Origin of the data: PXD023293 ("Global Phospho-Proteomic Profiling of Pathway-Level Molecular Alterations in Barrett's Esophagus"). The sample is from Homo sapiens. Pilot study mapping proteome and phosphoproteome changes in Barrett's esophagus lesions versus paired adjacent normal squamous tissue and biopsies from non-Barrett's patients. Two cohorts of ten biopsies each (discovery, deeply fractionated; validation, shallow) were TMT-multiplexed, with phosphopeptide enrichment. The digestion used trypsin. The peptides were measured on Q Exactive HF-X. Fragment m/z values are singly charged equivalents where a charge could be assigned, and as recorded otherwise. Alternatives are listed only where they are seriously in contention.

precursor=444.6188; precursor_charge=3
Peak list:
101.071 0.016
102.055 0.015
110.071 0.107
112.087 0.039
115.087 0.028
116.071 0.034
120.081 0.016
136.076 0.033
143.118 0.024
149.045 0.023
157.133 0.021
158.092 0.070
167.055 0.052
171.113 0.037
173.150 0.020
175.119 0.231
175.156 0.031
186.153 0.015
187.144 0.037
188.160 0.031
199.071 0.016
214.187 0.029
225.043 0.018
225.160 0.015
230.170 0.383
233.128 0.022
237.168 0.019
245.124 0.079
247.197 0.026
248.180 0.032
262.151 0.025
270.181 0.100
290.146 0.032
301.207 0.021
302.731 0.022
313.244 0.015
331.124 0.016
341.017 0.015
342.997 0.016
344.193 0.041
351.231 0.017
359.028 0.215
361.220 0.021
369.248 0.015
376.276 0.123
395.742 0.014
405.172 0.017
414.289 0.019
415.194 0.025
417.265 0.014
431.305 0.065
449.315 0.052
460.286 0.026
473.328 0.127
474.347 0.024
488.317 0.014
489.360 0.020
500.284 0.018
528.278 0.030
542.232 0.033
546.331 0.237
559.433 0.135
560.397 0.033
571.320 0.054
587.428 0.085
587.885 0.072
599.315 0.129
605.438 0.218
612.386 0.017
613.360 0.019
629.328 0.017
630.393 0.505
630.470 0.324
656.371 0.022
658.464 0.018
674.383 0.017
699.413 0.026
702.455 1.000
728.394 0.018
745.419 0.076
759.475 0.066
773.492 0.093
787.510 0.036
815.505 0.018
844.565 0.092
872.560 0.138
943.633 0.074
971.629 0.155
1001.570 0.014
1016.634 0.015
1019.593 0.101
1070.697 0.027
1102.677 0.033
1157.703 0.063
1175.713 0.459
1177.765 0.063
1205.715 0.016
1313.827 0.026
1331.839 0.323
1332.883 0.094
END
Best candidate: [TMT6plex]-K[TMT6plex]N[Deamidated]GIVVSR [99%]
Modified residues: a TMT 6/10/11-plex tag on the N-terminus, a TMT 6/10/11-plex tag on K1 and deamidation on N2
Chemical formula: C53[13C]8H108N14[15N]2O16
Theoretical neutral mass: 1330.8338 Da
Mass error: +0.6 ppm
Explained intensity: 49%
Cleavages seen: 7 of 7
From protein: Mucin-5AC (MUC5AC, P98088)
Residues: 5016-5023
Taxon: Homo sapiens
Observed mass: 1330.835 Da
Fragment annotation:
m/z 112.087: immonium R-NH3
m/z 158.092: y(1)-NH3
m/z 175.119: y(1)
m/z 230.170: cleaved tag
m/z 245.124: y(2)-NH3
m/z 262.151: y(2)
m/z 270.181: internal GIV
m/z 344.193: y(3)-NH3
m/z 361.220: y(3)
m/z 369.248: internal GIVV
m/z 460.286: y(4)
m/z 559.433: a(1)
m/z 587.428: b(1)
m/z 612.386: y(6)-H2O
m/z 630.393: y(6)
m/z 702.455: b(2)
m/z 728.394: y(7)-NH3
m/z 745.419: y(7)
m/z 759.475: b(3)
m/z 844.565: a(4)
m/z 872.560: b(4)
m/z 943.633: a(5)
m/z 971.629: b(5)
m/z 1070.697: b(6)
m/z 1331.839: precursor